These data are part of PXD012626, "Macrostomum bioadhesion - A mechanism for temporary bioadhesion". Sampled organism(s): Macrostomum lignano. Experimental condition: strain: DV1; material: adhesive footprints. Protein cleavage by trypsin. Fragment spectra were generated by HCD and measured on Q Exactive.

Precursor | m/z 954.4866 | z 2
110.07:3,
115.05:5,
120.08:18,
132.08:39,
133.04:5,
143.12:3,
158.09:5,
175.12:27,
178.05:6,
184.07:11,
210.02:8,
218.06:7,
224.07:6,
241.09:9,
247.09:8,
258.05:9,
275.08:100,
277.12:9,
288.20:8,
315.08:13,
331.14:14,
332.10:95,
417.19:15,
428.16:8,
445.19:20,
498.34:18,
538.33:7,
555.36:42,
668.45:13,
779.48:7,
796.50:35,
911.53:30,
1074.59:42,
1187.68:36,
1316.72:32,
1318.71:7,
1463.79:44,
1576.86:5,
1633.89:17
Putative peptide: NC[Carbamidomethyl]GLFELYDQLGPIIR
Est. probability: 99%
Close rivals: none in contention
PTMs: carbamidomethylation on C2
Theoretical neutral mass: 1906.9611 Da
Cleavages seen: 13 of 15
Order not fixed by the main ion series: N1-C2, P13-I14
Fragment ions:
| m/z | ion |
|---|---|
| 275.08 | b2+ |
| 332.10 | b3+ |
| 1463.79 | y12+ |
| 555.36 | y5+ |
| 1074.59 | y9+ |
| 1187.68 | y10+ |
| 796.50 | y7+ |
| 1316.72 | y11+ |
| 911.53 | y8+ |
| 175.12 | y1+ |
| 445.19 | b4+ |
| 498.34 | y4+ |
| 120.08 | imm. F |
| 1633.89 | y14+ |
| 417.19 | a4+ |
| 331.14 | internal-C[Carbamidomethyl]GL |
| 315.08 | b3-NH3+ |
| 668.45 | y6+ |
| 277.12 | internal-FE |
| 258.05 | b2-NH3+ |
| 288.20 | y2+ |
| 428.16 | b4-NH3+ |
| 247.09 | a2+ |
| 779.48 | y7-NH3+ |
| 218.06 | internal-C[Carbamidomethyl]G |
| 538.33 | y5-NH3+ |
| 158.09 | y1-NH3+ |
| 133.04 | imm. C(cam) |
| 1576.86 | y13+ |